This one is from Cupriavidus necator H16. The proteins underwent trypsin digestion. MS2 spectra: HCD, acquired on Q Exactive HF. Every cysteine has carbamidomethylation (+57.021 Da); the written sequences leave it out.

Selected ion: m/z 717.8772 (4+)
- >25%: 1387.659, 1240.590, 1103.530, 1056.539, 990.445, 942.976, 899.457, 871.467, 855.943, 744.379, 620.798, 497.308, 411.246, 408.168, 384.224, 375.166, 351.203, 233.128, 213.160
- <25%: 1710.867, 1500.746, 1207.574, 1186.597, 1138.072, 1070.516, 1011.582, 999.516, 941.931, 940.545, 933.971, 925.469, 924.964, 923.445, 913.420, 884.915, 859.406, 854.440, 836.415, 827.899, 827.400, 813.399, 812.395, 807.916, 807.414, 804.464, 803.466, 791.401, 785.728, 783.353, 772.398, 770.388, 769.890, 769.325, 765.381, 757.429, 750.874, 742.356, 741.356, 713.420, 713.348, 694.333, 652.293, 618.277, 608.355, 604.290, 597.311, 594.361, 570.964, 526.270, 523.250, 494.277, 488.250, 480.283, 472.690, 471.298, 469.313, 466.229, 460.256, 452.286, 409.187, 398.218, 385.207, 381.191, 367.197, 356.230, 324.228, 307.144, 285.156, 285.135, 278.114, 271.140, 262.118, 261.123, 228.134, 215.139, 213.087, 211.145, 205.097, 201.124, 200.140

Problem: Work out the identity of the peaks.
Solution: 200.140 NL-CO internal, 201.124 IS internal, 211.145 LP internal, 213.160 b2, 228.134 NL internal, 233.128 PY-CO internal, 261.123 PY internal, 271.140 VGN internal, 278.114 YN internal, 285.135 FH internal, 285.156 GNL internal, 324.228 PLL internal, 356.230 a4, 367.197 b4-NH3, 375.166 PYN internal, 384.224 b4, 385.207 ISSP internal, 398.218 LFH internal, 411.246 y3, 469.313 a5, 471.298 PLLF internal, 480.283 b5-NH3, 488.250 NLPY internal, 497.308 b5, 526.270 y4, 570.964 y14(3+), 594.361 b6, 597.311 y5, 608.355 PLLFH internal, 620.798 y10(2+), 694.333 y11(2+), 742.356 y12-NH3(2+), 744.379 y6, 750.874 y12(2+), 757.429 b7, 791.401 y20(3+), 807.414 y13(2+), 807.916 y13(2+) isotope, 854.440 b8-NH3, 855.943 y14(2+), 859.406 y7, 871.467 b8, 899.457 y15(2+), 933.971 y16-H2O(2+), 942.976 y16(2+), 990.445 y8, 999.516 y17(2+), 1056.539 y18(2+), 1103.530 y9, 1138.072 y19(2+), 1186.597 y20(2+), 1240.590 y10, 1387.659 y11, 1500.746 y12, 1710.867 y14

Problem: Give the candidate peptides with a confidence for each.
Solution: {"IVGNLPYNISSPLLFHLMDFADHVR": "secure"}

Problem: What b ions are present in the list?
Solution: b2, b4, b5, b6, b7 and b8.